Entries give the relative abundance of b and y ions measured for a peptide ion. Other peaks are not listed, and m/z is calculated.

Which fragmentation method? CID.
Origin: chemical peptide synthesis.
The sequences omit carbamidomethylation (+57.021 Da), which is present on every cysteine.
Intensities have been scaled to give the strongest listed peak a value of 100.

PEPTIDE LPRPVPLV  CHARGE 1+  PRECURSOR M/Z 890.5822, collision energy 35
328.223 23 (y3)
367.245 29 (b3)
427.292 1 (y4)
464.298 1 (b4)
524.344 14 (y5)
563.366 25 (b5)
660.419 2 (b6)
680.445 100 (y6)
773.503 33 (b7)
777.498 9 (y7)

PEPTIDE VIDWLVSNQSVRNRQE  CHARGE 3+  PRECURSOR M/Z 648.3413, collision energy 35
213.160 2 (b2)
276.119 1 (y2)
328.187 3 (b3)
351.686 1 (y5 2+)
401.220 1 (y6 2+)
432.220 1 (y3)
444.736 1 (y7 2+)
508.765 1 (y8 2+)
514.266 6 (b4)
546.263 1 (y4)
565.787 6 (y9 2+)
609.303 13 (y10 2+)
627.350 7 (b5)
658.837 20 (y11 2+)
699.380 1 (b12 2+)
702.364 1 (y5)
715.379 29 (y12 2+)
726.419 4 (b6)
756.402 1 (b13 2+)
801.433 1 (y6)
808.419 19 (y13 2+)
813.451 2 (b7)
834.452 1 (b14 2+)
865.932 100 (y14 2+)
888.465 1 (y7)
898.482 2 (b15 2+)
922.474 5 (y15 2+)
927.493 1 (b8)
1016.523 1 (y8)
1055.552 1 (b9)
1130.566 1 (y9)
1142.584 1 (b10)
1241.652 1 (b11)

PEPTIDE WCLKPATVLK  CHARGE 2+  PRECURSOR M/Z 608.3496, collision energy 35
260.197 12 (y2)
266.179 1 (y5 2+)
343.178 1 (b5 2+)
347.117 44 (b2)
359.265 3 (y3)
378.697 1 (b6 2+)
378.753 1 (y7 2+)
429.221 1 (b7 2+)
435.295 1 (y8 2+)
460.201 24 (b3)
460.313 24 (y4)
478.755 6 (b8 2+)
515.310 42 (y9 2+)
531.350 2 (y5)
535.297 4 (b9 2+)
588.296 6 (b4)
628.403 96 (y6)
685.349 1 (b5)
756.386 50 (b6)
756.498 50 (y7)
857.434 4 (b7)
869.582 100 (y8)
956.502 26 (b8)
1029.613 5 (y9)
1069.586 31 (b9)